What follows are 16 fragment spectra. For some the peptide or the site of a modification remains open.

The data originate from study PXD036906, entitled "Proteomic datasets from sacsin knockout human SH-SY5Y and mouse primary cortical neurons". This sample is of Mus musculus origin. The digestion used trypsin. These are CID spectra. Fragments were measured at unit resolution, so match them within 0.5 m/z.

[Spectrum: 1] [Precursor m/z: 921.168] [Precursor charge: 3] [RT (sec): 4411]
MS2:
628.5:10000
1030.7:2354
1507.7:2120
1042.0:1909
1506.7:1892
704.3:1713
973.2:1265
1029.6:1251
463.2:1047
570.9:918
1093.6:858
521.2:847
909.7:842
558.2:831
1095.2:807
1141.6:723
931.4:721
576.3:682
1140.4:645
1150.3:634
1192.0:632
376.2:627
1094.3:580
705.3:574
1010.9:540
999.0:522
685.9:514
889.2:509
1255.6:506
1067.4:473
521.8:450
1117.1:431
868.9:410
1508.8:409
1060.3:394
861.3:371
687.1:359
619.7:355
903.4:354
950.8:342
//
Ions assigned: 376.2 = y1 +K(+229.16) | 463.2 = y2 +S | 576.3 = y3 +L | 704.3 = y4 +Q | 931.4 = y6 +NI | 1506.7 = y11 | 558.2 = b3 +(+229.16)-RGD | 521.2 = b7 2+ | 1140.4 = b8 +V | 570.9 = b8 2+ | 1255.6 = b9 +N(+0.98) | 628.5 = b9 2+ | 1029.6 = b16 2+ | 1150.3 = b18 2+ +QL | 973.2 = b15 2+ or y15-H2O 2+ | 1093.6 = b17 2+ or y17-H2O 2+ | 705.3 = y4 isotope | 1507.7 = y11 isotope
Match: (+229.16)-RGDQILEVN(+0.98)GQNFENIQLSK(+229.16), fairly high
Intensity explained: 66%

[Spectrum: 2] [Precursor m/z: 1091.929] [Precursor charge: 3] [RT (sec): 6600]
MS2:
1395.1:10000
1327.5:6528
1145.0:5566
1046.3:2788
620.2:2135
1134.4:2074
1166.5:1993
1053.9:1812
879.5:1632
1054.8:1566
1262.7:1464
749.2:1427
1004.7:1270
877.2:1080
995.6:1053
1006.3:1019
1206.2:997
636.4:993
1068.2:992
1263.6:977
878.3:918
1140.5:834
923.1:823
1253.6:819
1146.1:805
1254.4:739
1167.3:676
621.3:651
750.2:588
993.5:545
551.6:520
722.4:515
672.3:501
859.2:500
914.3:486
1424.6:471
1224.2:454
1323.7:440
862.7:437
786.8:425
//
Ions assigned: 620.2 = y3 +PFK(+229.16) | 749.2 = y4 +E | 1006.3 = y7 +GSI | 1166.5 = y8 +C(+57.02) | 551.6 = b6 2+ | 879.5 = b12 2+ | 923.1 = b13 2+ +S | 1004.7 = b14 2+ +Y | 1053.9 = b15 2+ +V | 1206.2 = b18 2+ +C(+57.02)GS | 1262.7 = b19 2+ +I | 1327.5 = b20 2+ +E | 1424.6 = b9-H2O | 995.6 = b14-H2O 2+ | 1253.6 = b19-H2O 2+ | 1134.4 = b16 2+ or y18-H2O 2+ | 621.3 = y3 isotope | 750.2 = y4 isotope | 1167.3 = y8 isotope
Match: (+229.16)-K(+229.16)ISSLDQLVEGESYVC(+57.02)GSIEPFK(+229.16) isolated at M+1, high
Intensity explained: 47%

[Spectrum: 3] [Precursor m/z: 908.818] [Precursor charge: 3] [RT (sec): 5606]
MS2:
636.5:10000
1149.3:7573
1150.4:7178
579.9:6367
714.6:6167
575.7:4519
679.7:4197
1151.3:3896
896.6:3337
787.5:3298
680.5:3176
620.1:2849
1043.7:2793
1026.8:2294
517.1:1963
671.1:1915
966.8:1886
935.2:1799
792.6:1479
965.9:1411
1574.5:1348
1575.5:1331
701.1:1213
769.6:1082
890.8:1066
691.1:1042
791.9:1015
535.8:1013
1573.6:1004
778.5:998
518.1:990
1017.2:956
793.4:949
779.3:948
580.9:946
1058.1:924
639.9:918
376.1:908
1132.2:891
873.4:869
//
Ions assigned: 376.1 = y1 +K(+229.16) | 620.1 = y3 +ED | 691.1 = y4 +A | 1149.3 = y8 | 575.7 = y8 2+ | 517.1 = b3 +(+229.16)-SSL | 701.1 = b5 +PS | 579.9 = b10 2+ | 636.5 = b11 2+ +L | 679.7 = b12 2+ +S | 1573.6 = b14 +SQ | 787.5 = b14 2+ | 965.9 = b17 2+ +PLF | 778.5 = b14-H2O 2+
Match: (+229.16)-SSLPSPMSAALSSQPLFTAEDK(+229.16) isolated at M+2, fairly high
Intensity explained: 48%

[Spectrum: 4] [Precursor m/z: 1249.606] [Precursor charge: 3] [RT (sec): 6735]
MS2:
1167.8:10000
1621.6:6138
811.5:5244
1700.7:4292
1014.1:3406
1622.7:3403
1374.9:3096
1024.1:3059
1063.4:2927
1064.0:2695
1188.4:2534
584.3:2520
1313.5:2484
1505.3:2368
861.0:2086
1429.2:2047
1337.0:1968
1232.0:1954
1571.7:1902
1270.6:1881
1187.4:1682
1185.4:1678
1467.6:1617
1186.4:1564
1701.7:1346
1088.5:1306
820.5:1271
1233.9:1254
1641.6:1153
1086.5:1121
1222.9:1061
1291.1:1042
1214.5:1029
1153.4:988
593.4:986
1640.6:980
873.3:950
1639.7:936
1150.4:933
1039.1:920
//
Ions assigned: nothing assigned
Match: no reliable match

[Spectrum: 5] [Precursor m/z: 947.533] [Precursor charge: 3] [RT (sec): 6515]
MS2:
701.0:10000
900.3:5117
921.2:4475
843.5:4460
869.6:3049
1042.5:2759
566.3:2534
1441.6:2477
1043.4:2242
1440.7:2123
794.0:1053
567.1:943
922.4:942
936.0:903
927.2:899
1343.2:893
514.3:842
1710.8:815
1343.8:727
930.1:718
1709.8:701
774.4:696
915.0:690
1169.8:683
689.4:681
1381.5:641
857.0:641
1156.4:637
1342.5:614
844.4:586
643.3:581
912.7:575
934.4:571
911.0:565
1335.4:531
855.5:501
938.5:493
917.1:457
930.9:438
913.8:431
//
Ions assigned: 689.4 = y6 | 1042.5 = y10 | 1440.7 = y13 +WVI | 1709.8 = y16 +PGD | 855.5 = y16 2+ | 1169.8 = y20 2+ | 774.4 = b6 | 566.3 = b7 2+ +K(+229.16) | 701.0 = b10 2+ +PGD | 794.0 = b11 2+ +W | 843.5 = b12 2+ +V | 900.3 = b13 2+ +I | 1043.4 = y10 isotope | 1710.8 = y16 isotope
Match: (+229.16)-SSVSALK(+229.16)PGDWVIPANAGLGTWR, fairly high
Intensity explained: 58%

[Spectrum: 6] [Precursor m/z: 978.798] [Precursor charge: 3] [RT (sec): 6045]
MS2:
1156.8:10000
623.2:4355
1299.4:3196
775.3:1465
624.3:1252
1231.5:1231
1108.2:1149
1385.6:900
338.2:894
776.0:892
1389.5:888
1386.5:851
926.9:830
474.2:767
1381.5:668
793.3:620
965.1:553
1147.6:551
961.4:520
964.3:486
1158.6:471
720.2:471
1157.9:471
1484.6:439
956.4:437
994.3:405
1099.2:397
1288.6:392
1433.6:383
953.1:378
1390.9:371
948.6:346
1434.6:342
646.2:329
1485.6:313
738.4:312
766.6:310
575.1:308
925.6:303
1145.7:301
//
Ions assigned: 338.2 = y2 +YR | 623.2 = y5 +GVE | 738.4 = y6 +N(+0.98) | 1231.5 = y21 2+ | 1288.6 = y22 2+ +D | 474.2 = b2 +(+229.16)-ED | 575.1 = b3 +T | 646.2 = b4 +A | 793.3 = b5 +F | 994.3 = b7 +NS | 1385.6 = b10 +YVE | 1484.6 = b11 +V | 956.4 = b15 2+ | 1099.2 = b17 2+ +ER | 1156.8 = b18 2+ +N(+0.98) | 1299.4 = b21 2+ +GVE | 720.2 = y6-H2O | 1433.6 = y12-NH3 | 1147.6 = b18-H2O 2+ | 775.3 = y13 2+ or b5-H2O | 624.3 = y5 isotope | 1386.5 = b10 isotope | 1434.6 = y12-NH3 isotope | 1485.6 = b11 isotope
Match: (+229.16)-EDTAFNSYVEVPIGC(+57.02)ERN(+0.98)GVEYR, fairly high
Intensity explained: 77%

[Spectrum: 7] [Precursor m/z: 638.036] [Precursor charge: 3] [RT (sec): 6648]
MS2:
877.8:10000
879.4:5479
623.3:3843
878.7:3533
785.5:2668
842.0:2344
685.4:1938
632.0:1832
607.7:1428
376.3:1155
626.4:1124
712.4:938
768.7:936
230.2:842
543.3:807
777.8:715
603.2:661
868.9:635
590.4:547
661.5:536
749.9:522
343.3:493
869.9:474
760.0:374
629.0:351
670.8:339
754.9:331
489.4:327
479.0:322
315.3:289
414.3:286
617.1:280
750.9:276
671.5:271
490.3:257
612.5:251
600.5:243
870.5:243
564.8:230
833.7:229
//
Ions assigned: nothing assigned
Match: no peptide assigned

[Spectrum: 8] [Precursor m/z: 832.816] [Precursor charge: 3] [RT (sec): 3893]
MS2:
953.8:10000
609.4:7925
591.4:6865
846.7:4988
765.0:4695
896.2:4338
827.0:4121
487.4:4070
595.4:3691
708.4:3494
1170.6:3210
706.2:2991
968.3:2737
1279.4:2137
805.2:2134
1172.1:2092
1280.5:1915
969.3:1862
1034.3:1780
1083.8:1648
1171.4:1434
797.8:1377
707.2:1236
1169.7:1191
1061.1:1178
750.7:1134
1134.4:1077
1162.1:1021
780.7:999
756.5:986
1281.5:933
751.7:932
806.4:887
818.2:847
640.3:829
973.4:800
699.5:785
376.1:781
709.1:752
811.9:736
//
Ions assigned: 376.1 = y1 +K(+229.16) | 706.2 = y4 +DSQ | 805.2 = y5 +V | 968.3 = y6 +Y | 1279.4 = y9 +PTI | 640.3 = y9 2+ | 1034.3 = y14 2+ | 1083.8 = y15 2+ +V | 973.4 = b5 | 487.4 = b5 2+ | 609.4 = b7 2+ +PF | 708.4 = b9 2+ +PT | 765.0 = b10 2+ +I | 846.7 = b11 2+ +Y | 896.2 = b12 2+ +V | 953.8 = b13 2+ +D | 1061.1 = b15 2+ +SQ | 591.4 = y8 2+ or y3 | 707.2 = y4 isotope | 806.4 = y5 isotope | 969.3 = y6 isotope | 1280.5 = y9 isotope
Match: (+229.16)-TVGK(+229.16)EPFPTIYVDSQK(+229.16), high
Intensity explained: 72%

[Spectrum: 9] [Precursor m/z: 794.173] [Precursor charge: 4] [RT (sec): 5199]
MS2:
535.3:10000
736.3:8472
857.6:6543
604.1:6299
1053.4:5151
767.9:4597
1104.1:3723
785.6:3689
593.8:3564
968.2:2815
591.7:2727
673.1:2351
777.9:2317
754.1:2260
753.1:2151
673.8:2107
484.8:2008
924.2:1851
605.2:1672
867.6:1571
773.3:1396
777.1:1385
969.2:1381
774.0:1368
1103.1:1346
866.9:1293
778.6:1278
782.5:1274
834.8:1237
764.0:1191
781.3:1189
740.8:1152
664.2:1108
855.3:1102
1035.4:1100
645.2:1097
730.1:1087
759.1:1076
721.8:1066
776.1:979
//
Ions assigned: 664.2 = y4 | 535.3 = y7 2+ +PNH(+57.02) | 867.6 = y12 2+ | 924.2 = y13 2+ +L | 736.3 = y16 3+ +PVY | 774.0 = y17 3+ +L | 857.6 = y20 3+ +PPG | 604.1 = b4 | 855.3 = b7 +PPG | 778.6 = b13 2+ | 834.8 = b14 2+ +L | 1053.4 = b17 2+ +C(+57.02)YI | 605.2 = b4 isotope
Match: (+229.16)-SSTVPPGLPVYLDLC(+57.02)YIPNH(+57.02)SNSK(+229.16), very low

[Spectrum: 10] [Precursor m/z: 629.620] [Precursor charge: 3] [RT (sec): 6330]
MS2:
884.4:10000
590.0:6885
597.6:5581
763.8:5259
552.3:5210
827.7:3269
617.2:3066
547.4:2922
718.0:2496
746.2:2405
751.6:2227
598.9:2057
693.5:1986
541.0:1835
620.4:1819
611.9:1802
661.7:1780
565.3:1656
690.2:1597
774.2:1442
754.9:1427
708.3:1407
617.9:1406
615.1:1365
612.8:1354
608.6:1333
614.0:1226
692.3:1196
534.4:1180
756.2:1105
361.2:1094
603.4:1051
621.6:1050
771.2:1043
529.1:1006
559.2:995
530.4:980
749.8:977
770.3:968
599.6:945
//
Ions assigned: 361.2 = y3 +QLT | 565.3 = y5 +GF | 693.5 = y6 +Q | 559.2 = b3 +(+229.16)-EAE | 597.6 = b8 2+ | 690.2 = b10 2+ +QG | 763.8 = b11 2+ +F | 827.7 = b12 2+ +Q | 884.4 = b13 2+ +L
Match: (+229.16)-EAESC(+57.02)DC(+57.02)LQGFQLT, fairly high
Intensity explained: 36%

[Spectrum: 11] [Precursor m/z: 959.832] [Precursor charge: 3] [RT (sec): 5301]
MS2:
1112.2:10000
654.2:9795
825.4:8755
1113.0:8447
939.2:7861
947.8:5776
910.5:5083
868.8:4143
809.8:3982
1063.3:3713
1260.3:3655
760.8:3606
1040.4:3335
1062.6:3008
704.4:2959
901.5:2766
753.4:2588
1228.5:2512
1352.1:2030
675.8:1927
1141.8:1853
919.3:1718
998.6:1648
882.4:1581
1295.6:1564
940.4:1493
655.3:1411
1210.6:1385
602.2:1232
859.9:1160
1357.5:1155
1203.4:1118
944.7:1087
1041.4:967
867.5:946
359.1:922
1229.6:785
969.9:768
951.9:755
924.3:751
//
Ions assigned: nothing assigned
Match: no peptide assigned

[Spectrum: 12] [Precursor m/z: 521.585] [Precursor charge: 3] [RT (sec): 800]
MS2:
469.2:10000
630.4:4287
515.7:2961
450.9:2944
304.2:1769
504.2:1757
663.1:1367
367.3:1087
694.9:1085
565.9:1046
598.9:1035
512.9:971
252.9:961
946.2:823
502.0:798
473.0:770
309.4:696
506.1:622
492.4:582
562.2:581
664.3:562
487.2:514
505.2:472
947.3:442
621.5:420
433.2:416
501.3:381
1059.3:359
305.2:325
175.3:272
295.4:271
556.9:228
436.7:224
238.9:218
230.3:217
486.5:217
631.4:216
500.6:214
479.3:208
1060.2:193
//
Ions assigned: 175.3 = y1 +R | 304.2 = y2 +E | 433.2 = y3 +E | 562.2 = y4 +E | 663.1 = y5 +T | 946.2 = y8 +D(-18.01)GE | 1059.3 = y9 +L | 598.9 = y10 2+ +H | 367.3 = b1 +(+229.16)-H | 504.2 = b2 +H | 252.9 = b2 2+ | 309.4 = b3 2+ +L | 450.9 = b6 2+ +D(-18.01)GE | 501.3 = b7 2+ +T | 565.9 = b8 2+ +E | 630.4 = b9 2+ +E | 694.9 = b10 2+ +E | 515.7 = p-H2O 3+ | 505.2 = b2 isotope | 664.3 = y5 isotope | 947.3 = y8 isotope | 1060.2 = y9 isotope
Match: (+229.16)-HHLD(-18.01)GETEEER, low / (+229.16)-HHLDGE(-18.01)TEEER, very low
Too few site-determining ions to place the modification firmly.

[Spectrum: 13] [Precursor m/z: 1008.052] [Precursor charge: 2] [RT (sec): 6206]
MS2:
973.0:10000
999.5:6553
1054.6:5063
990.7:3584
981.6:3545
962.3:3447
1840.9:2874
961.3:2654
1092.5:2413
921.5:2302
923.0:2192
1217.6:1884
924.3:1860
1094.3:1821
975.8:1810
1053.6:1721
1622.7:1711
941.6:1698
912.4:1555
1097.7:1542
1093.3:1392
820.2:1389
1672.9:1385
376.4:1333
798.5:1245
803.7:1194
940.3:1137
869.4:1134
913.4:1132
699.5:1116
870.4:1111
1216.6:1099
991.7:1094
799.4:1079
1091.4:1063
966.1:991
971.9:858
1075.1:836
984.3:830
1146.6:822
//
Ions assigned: 961.3 = y9 | 1216.6 = y12 +AAL | 699.5 = b4 | 798.5 = b5 +V | 869.4 = b6 +A | 940.3 = b7 +A | 1053.6 = b8 +L | 912.4 = a7 | 999.5 = p-NH3 2+
Match: (+229.16)-INQNVAALPVASSVMDR isolated at M+1, medium

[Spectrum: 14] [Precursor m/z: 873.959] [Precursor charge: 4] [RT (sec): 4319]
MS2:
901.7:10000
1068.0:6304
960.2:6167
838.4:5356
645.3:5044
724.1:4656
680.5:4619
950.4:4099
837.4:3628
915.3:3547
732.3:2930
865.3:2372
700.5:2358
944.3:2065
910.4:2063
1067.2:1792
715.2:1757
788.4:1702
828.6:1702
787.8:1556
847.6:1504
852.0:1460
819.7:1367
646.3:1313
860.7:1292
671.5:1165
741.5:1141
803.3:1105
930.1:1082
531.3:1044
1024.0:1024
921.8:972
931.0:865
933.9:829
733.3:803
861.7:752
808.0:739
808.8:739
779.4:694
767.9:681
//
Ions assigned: 645.3 = y4 | 732.3 = y5 +S | 803.3 = y6 +A | 680.5 = y12 2+ | 724.1 = y13 2+ +S | 837.4 = y15 2+ +VQ | 531.3 = b3 +(+229.16)-LST | 741.5 = b5 +PL | 910.4 = b15 2+ | 960.2 = b16 2+ +V | 1024.0 = b17 2+ +Q | 901.7 = b15-H2O 2+ | 646.3 = y4 isotope | 733.3 = y5 isotope
Match: (+229.16)-LSTPLQTN(+0.98)C(+57.02)TASESVVQSPSVATTASPATK(+229.16), medium / (+229.16)-LSTPLQ(+0.98)TNC(+57.02)TASESVVQSPSVATTASPATK(+229.16), very low
Too few site-determining ions to place the modification firmly.

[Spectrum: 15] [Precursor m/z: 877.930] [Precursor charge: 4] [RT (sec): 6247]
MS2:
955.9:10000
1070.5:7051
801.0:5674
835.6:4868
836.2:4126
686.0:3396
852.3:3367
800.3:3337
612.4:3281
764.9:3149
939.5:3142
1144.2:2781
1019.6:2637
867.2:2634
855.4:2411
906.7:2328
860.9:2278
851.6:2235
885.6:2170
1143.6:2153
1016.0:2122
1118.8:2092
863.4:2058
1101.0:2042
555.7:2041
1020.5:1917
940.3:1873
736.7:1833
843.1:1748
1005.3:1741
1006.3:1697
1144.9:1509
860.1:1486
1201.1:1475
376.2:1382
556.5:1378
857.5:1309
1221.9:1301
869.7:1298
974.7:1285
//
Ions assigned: 906.7 = y7 | 1005.3 = y8 +V | 800.3 = y13 2+ | 1019.6 = y16 2+ +C(+57.02)YD | 1070.5 = y17 2+ +T | 1143.6 = y18 2+ +F | 555.7 = b7 2+ | 612.4 = b8 2+ +L | 686.0 = b9 2+ +F | 736.7 = b10 2+ +T | 955.9 = b13 2+ +C(+57.02)YD | 764.9 = b16 3+ +LLR | 835.6 = b18 3+ +PD | 1016.0 = b23 3+ | 376.2 = y2-NH3 | 939.5 = y15 2+ or b21 3+
Match: (+229.16)-REC(+57.02)FGAC(+57.02)LFTC(+57.02)YDLLRPDVVLETAW(+31.99)R, very low

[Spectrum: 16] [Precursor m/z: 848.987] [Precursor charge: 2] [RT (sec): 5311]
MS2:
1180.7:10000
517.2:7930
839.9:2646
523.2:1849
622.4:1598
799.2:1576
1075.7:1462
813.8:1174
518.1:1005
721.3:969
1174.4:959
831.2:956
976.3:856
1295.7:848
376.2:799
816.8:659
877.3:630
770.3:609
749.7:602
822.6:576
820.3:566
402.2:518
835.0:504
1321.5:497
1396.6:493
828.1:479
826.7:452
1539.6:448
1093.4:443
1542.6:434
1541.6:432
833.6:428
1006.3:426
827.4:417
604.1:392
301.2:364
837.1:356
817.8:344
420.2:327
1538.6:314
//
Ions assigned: 376.2 = y1 +K(+229.16) | 523.2 = y2 +F | 622.4 = y3 +V | 721.3 = y4 +V | 820.3 = y5 +V | 1093.4 = y7 +SW | 1180.7 = y8 +S | 1295.7 = y9 +N(+0.98) | 1396.6 = y10 +T | 301.2 = b1 +(+229.16)-A | 402.2 = b2 +T | 517.2 = b3 +N(+0.98) | 604.1 = b4 +S | 877.3 = b6 +SW | 976.3 = b7 +V | 1174.4 = b9 +VV | 1321.5 = b10 +F | 1075.7 = b8 or y7-H2O | 839.9 = p-H2O 2+ | 518.1 = b3 isotope
Match: (+229.16)-ATN(+0.98)SSWVVVFK(+229.16), high
Intensity explained: 75%